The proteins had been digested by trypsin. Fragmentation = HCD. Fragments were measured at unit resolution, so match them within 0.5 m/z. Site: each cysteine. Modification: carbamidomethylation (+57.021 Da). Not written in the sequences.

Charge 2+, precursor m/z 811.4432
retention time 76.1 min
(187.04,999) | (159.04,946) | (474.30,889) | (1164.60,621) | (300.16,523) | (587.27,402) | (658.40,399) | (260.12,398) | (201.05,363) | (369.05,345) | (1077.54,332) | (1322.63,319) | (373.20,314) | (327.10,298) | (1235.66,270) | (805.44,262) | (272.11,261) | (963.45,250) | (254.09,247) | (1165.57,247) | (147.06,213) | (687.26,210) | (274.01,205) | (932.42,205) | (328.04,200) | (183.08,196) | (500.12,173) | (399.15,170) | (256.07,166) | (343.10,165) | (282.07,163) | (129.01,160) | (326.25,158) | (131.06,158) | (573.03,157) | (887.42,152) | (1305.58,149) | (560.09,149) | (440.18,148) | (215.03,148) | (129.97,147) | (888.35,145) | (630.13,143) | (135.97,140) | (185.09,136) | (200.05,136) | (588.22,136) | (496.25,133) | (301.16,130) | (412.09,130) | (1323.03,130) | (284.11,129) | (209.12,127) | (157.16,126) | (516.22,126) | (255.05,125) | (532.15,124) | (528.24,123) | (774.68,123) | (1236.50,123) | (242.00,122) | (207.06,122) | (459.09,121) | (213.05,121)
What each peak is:
- 187.04: b2+
- 159.04: a2+
- 474.30: y4+
- 1164.60: y11+
- 300.16: b3+
- 587.27: y5+
- 658.40: y6+
- 260.12: y2+
- 369.05: b4-H2O+
- 1077.54: y10+
- 1322.63: y13+
- 373.20: y3+
- 1235.66: y12+
- 805.44: y7+
- 272.11: a3+
- 963.45: y9+
- 1165.57: y11+ M+1
- 147.06: y1+
- 282.07: b3-H2O+
- 129.01: y1-H2O+
- 440.18: b5-H2O+
- 588.22: y5+ M+1
- 1236.50: y12+ M+1
Shortlist: {"DALSASNGTFALTLLK": "secure"}
Modifications: none
Precursor error: -0.3 ppm
Cleavages seen: 13 of 15
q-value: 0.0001
Precursor neutral mass: 1620.872 Da
Order taken from the database: D1-A2, G8-T9